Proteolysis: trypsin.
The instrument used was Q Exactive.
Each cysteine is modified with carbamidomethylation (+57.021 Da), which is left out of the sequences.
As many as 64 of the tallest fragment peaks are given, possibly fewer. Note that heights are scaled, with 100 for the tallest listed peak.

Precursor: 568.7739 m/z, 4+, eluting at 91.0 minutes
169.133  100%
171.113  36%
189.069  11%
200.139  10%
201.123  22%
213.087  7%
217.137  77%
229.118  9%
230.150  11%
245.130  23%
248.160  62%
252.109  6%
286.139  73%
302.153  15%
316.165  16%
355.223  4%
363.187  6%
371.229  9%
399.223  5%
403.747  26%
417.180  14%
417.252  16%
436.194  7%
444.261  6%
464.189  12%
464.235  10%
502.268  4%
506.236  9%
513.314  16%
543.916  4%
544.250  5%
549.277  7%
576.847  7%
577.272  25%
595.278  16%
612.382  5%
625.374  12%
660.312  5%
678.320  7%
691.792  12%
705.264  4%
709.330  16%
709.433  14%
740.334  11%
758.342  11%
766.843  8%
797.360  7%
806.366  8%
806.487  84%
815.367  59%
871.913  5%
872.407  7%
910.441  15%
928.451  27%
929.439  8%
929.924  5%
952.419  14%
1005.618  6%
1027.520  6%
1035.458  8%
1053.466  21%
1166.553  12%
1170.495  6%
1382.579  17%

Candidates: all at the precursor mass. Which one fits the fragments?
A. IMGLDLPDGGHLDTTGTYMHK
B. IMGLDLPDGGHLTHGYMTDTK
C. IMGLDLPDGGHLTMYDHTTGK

Best fit: B

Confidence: 0.99
Fragment assignments: 248.16: y2 | 363.19: y3 | 464.24: y4 | 595.28: y5 | 758.34: y6 | 815.37: y7 | 952.42: y8 | 1053.47: y9 | 1166.55: y10 | 709.33: y13++ | 766.84: y14++ | 543.92: y15+++ | 871.91: y16++ | 245.13: b2 | 302.15: b3 | 230.15: y2-H2O | 740.33: y6-H2O | 1035.46: y9-H2O | 806.37: y15-H2O++ | 217.14: a2 | 252.11: int(GGH) | 286.14: int(GLD) | 399.22: int(GLDL) | 417.18: int(MGLD) | 464.19: int(PDGGH) | 577.27: int(PDGGHL) | 544.25: y15+++ isotope | 872.41: y16++ isotope